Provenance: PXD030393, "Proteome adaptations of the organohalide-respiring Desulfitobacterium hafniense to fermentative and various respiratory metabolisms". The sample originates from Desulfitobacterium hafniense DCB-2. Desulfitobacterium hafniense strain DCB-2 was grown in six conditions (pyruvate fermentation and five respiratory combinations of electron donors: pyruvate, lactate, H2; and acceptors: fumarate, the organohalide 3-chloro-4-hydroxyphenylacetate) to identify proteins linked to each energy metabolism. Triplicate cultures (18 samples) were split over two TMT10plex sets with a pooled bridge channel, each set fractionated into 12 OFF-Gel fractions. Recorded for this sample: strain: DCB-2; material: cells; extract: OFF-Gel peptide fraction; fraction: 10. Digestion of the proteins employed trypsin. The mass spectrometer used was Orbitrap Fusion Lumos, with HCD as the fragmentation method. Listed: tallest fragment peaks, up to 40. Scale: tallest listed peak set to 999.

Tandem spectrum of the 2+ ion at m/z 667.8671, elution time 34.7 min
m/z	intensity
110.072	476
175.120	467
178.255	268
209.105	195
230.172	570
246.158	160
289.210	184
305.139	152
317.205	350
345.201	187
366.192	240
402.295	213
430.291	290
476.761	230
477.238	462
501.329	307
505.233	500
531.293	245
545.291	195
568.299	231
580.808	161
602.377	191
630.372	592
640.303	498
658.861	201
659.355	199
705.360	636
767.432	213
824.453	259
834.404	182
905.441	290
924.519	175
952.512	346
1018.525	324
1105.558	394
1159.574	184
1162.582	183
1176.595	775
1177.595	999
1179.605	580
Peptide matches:
1. [TMT6plex]-SLAEHGQHAR (confident, 99%)
Modified residues: a TMT 6/10/11-plex tag on the N-terminus; Molecular formula: C53[13C]4H92N19[15N]O17; Precursor mass error: +10.7 ppm; Matched intensity: 59%; Source protein: 4Fe-4S ferredoxin iron-sulfur binding domain protein (Dhaf_2122, B8FS20); Position in protein: 216-225
Explained peaks: 175.120: y1; 246.158: y2; 568.299: y5; 705.360: y6; 834.404: y7; 905.441: y8; 1018.525: y9; 317.205: b1; 430.291: b2; 501.329: b3; 630.372: b4; 767.432: b5; 824.453: b6; 952.512: b7; 476.761: b7 2+; 545.291: b8 2+; 580.808: b9 2+; 366.192: y3-NH3; 289.210: a1; 402.295: a2; 602.377: a4; 924.519: a7; 658.861: parent-H2O 2+; 659.355: parent-NH3 2+; 209.105: internal HA; 110.072: immonium H; 230.172: intact tag